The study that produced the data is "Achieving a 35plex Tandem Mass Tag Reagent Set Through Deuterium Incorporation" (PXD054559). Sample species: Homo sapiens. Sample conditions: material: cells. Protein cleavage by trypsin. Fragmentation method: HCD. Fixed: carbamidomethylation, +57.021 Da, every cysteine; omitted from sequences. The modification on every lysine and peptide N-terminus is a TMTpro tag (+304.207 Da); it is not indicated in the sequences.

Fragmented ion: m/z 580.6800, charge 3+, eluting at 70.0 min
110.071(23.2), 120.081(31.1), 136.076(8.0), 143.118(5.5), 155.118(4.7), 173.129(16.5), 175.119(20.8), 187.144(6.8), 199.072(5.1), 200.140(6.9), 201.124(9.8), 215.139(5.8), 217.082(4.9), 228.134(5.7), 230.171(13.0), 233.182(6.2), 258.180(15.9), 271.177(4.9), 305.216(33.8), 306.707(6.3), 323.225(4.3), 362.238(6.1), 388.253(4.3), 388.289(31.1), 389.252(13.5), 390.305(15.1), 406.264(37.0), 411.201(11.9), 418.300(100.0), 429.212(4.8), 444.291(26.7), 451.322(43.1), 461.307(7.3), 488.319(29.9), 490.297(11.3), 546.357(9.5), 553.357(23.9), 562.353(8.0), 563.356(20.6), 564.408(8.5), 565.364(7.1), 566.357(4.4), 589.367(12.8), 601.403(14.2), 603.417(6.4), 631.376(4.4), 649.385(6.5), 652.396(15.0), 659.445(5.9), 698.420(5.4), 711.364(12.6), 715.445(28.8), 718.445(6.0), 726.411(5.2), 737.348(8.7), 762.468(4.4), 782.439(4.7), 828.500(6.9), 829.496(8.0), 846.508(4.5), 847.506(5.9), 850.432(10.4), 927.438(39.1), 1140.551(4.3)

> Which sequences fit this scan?
IPPFSLESNK [secure]

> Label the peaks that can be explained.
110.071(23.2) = n/a, 120.081(31.1) = imm. F, 136.076(8.0) = n/a, 143.118(5.5) = n/a, 155.118(4.7) = n/a, 173.129(16.5) = n/a, 175.119(20.8) = n/a, 187.144(6.8) = n/a, 199.072(5.1) = n/a, 200.140(6.9) = n/a, 201.124(9.8) = n/a, 215.139(5.8) = n/a, 217.082(4.9) = n/a, 228.134(5.7) = n/a, 230.171(13.0) = n/a, 233.182(6.2) = n/a, 258.180(15.9) = n/a, 271.177(4.9) = n/a, 305.216(33.8) = intact tag, 306.707(6.3) = n/a, 323.225(4.3) = n/a, 362.238(6.1) = n/a, 388.253(4.3) = n/a, 388.289(31.1) = n/a, 389.252(13.5) = n/a, 390.305(15.1) = a1, 406.264(37.0) = n/a, 411.201(11.9) = n/a, 418.300(100.0) = b1, 429.212(4.8) = internal-PPFS, 444.291(26.7) = n/a, 451.322(43.1) = y1, 461.307(7.3) = n/a, 488.319(29.9) = n/a, 490.297(11.3) = n/a, 546.357(9.5) = n/a, 553.357(23.9) = n/a, 562.353(8.0) = n/a, 563.356(20.6) = n/a, 564.408(8.5) = n/a, 565.364(7.1) = y2, 566.357(4.4) = n/a, 589.367(12.8) = n/a, 601.403(14.2) = n/a, 603.417(6.4) = n/a, 631.376(4.4) = n/a, 649.385(6.5) = n/a, 652.396(15.0) = y3, 659.445(5.9) = n/a, 698.420(5.4) = n/a, 711.364(12.6) = n/a, 715.445(28.8) = n/a, 718.445(6.0) = n/a, 726.411(5.2) = n/a, 737.348(8.7) = n/a, 762.468(4.4) = n/a, 782.439(4.7) = n/a, 828.500(6.9) = b5-18, 829.496(8.0) = n/a, 846.508(4.5) = b5, 847.506(5.9) = n/a, 850.432(10.4) = n/a, 927.438(39.1) = n/a, 1140.551(4.3) = n/a

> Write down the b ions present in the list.
b1 and b5.

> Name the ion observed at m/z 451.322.
Peak m/z 451.322 -> y1: the last residue (K), charge 1+.